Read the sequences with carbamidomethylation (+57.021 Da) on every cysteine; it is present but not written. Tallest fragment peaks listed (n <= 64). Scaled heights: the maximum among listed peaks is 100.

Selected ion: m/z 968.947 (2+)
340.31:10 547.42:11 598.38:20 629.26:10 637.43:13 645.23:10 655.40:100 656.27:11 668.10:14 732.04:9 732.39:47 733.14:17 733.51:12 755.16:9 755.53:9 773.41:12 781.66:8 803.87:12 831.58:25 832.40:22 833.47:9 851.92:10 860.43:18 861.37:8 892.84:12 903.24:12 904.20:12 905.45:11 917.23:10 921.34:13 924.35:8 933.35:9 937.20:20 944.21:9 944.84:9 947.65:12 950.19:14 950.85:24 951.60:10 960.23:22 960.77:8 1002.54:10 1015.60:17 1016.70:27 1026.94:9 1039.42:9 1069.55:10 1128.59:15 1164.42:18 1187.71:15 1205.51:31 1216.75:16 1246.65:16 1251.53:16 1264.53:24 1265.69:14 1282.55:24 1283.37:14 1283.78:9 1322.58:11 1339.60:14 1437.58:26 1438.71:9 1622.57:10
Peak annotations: 598.38 [y6]; 655.40 [y7 +G]; 1164.42 [y11]; 1251.53 [y12 +S]; 1322.58 [y13 +A]; 1437.58 [y14 +D]; 773.41 [b8]; 860.43 [b9 +S]; 1282.55 [b12 +CYV]; 1339.60 [b13 +G]; 1622.57 [b16 +PDA]; 1264.53 [b12-H2O]; 960.23 [precursor-H2O++]; 656.27 [y7 isotope]; 861.37 [b9 isotope]; 1265.69 [b12-H2O isotope]; 1283.37 [b12 isotope]; 1438.71 [y14 isotope]
Call: TLADVDASSCYVGPDAPAK - 0.99
Mods: only the fixed ones | Intensity explained: 37% | Bond coverage: 8 of 18 | Protein's organism: Prymnesium parvum | Neutral mass: 1935.879 Da

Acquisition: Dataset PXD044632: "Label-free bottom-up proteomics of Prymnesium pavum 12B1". Sample source (organism): Prymnesium parvum. Sample conditions: strain: 12B1; material: lyophilized cell pellet; extract: tryptic peptides (urea/SDS lysate). Cleavage enzyme: trypsin. Mass spectrometer Orbitrap Fusion, fragmentation CID. Fragment tolerance: 0.5 m/z.